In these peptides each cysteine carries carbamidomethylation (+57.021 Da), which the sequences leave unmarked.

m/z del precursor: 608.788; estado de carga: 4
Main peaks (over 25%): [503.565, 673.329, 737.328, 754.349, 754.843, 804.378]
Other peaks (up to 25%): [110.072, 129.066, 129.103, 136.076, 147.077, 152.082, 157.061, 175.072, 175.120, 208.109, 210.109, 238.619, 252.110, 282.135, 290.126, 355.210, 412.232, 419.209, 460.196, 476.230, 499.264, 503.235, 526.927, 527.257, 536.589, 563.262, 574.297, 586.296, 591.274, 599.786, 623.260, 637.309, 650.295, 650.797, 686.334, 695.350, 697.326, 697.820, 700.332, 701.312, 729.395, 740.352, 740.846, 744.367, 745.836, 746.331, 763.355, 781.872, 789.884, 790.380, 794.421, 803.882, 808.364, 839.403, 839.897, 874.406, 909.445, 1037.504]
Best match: QPHNYYSHRVENVASSSGPM[+15.9949]R
Reliability: probable, 90%
Modified residues: oxidation on M20; Elemental formula: C102H154N34O34S; Intensity explained: 65%; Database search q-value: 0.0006; Source protein: Laminin subunit beta-3 (LAMB3, Q13751); Residues: 73-93; Organism: Homo sapiens; Order taken from the database: Q1-N12, P19-M20
Fragment ions:
| m/z | ion |
|---|---|
| 110.072 | immonium H |
| 136.076 | immonium Y |
| 147.077 | internal SS-CO |
| 157.061 | internal SS-H2O |
| 175.072 | internal SS |
| 175.120 | y1+ |
| 208.109 | b2-H2O+ |
| 210.109 | y3++ |
| 238.619 | y4++ |
| 252.110 | internal HN |
| 282.135 | y5++ |
| 355.210 | y3-CH4SO+ |
| 412.232 | y4-CH4SO+ |
| 419.209 | y3+ |
| 460.196 | b4-NH3+ |
| 476.230 | y4+ |
| 499.264 | y5-CH4SO+ |
| 563.262 | y5+ |
| 586.296 | y6-CH4SO+ |
| 623.260 | b5-NH3+ |
| 650.295 | y6+ |
| 673.329 | y7-CH4SO+ |
| 697.326 | b11-H2O++ |
| 697.820 | b11-NH3++ |
| 737.328 | y7+ |
| 744.367 | y8-CH4SO+ |
| 754.349 | b12-H2O++ |
| 754.843 | b12-NH3++ |
| 763.355 | b12++ |
| 803.882 | b13-H2O++ |
| 804.378 | b13-NH3++ |
| 808.364 | y8+ |
| 839.403 | b14-H2O++ |
| 839.897 | b14-NH3++ |

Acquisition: The origin of the sample is Homo sapiens. Conditions of this sample: material: integrin adhesion complexes from keratinocytes; time: 72 h culture; extract: DTBP-crosslinked integrin adhesion complex isolation, in-gel trypsin digestion. Proteolytic enzyme: trypsin. Instrument of acquisition: Q Exactive HF.